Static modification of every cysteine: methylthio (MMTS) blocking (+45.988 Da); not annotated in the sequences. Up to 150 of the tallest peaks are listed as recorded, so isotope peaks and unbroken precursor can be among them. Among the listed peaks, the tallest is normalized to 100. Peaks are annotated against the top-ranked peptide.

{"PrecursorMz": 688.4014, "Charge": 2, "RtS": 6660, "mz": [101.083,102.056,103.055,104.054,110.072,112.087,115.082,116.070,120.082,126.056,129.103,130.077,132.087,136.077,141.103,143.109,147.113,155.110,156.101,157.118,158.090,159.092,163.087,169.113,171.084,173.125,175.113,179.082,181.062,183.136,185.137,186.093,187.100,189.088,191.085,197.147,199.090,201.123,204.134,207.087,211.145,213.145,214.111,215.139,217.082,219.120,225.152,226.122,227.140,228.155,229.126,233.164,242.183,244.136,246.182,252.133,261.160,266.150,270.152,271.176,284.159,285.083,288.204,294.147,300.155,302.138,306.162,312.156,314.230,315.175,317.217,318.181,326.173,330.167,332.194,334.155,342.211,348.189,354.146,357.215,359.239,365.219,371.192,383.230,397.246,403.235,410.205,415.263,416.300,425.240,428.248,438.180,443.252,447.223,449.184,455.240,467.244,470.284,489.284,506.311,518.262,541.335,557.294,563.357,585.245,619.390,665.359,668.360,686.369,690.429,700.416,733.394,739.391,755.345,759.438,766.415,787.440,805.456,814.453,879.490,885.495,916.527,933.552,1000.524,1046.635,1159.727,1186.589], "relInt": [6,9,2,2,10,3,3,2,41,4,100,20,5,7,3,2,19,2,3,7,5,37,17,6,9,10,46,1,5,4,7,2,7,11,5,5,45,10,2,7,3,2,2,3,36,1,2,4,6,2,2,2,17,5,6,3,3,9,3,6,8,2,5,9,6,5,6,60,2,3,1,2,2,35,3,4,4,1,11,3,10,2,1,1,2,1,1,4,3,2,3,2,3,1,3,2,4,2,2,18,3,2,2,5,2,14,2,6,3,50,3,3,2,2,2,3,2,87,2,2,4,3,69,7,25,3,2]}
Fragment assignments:
mz,ion
288.20,y2 +LR
359.24,y3 +A
506.31,y4 +F
619.39,y5 +L
690.43,y6 +A
805.46,y7 +D
403.24,y7^2
933.55,y8 +K
1046.64,y9 +L
1159.73,y10 +L
217.08,b2 +ES
330.17,b3 +L
443.25,b4 +L
686.37,b6 +KD
158.09,y1-NH3
271.18,y2-NH3
342.21,y3-NH3
489.28,y4-NH3
787.44,y7-H2O
916.53,y8-NH3
312.16,b3-H2O
425.24,b4-H2O
668.36,b6-H2O
739.39,b7-H2O
1000.52,b9-NH3
102.06,a1
189.09,a2
201.12,SL internal
233.16,LF-CO internal
261.16,LF internal
300.16,DAL internal
357.22,LKD internal
428.25,LKDA internal
447.22,DALF internal
112.09,R-NH3 immonium
120.08,F immonium
Best hit: ESLLKDALFALR
Confidence in the match: 99%
Other candidates: nothing close
Mods: none
Precursor mass error: +0.8 ppm
Matched intensity: 48%
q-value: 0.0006
Stretches of unproven order: E1-S2, L11-R12

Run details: Derived from Solanum tuberosum. The proteins underwent trypsin digestion. Acquisition instrument: Q Exactive.